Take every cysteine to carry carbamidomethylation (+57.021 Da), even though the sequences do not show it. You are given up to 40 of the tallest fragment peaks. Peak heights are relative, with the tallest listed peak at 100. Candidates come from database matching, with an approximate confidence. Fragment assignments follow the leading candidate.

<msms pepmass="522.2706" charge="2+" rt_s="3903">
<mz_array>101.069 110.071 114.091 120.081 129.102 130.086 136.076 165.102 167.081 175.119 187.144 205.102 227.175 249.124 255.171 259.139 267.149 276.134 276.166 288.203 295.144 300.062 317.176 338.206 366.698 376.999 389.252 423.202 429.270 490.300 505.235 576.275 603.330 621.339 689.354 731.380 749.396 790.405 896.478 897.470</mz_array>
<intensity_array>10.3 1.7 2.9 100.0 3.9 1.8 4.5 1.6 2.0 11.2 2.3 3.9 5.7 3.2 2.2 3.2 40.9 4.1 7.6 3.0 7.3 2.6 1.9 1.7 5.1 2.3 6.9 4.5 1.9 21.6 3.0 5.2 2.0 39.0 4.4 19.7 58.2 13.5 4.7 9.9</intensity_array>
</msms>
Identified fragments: 175.119 y1 +R, 276.166 y2 +T, 389.252 y3 +L, 490.300 y4 +T, 621.339 y5 +M, 749.396 y6 +Q, 295.144 b2 +FF, 423.202 b3 +Q, 259.139 y2-NH3, 603.330 y5-H2O, 731.380 y6-H2O, 267.149 a2, 276.134 internal FQ, 101.069 immonium Q, 120.081 immonium F
Peptide call: FFQMTLTR
Estimated probability: 0.99
Modified residues: none; Monoisotopic mass: 1042.5270 Da; Error: -0.3 ppm; Bonds covered: 6 of 7; Protein: Male fertility factor kl3 (kl-3, A8Y5B7); Location: 2940-2947; Protein's organism: Drosophila melanogaster; Precursor neutral mass: 1042.527 Da; Residues whose order the peaks leave open: none

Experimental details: The sample under study is from Drosophila melanogaster. Experimental condition: strain: w1118; material: sperm from seminal vesicles; time: 7 days old; medium: cornmeal medium. The protease used was trypsin. Measured on Q Exactive.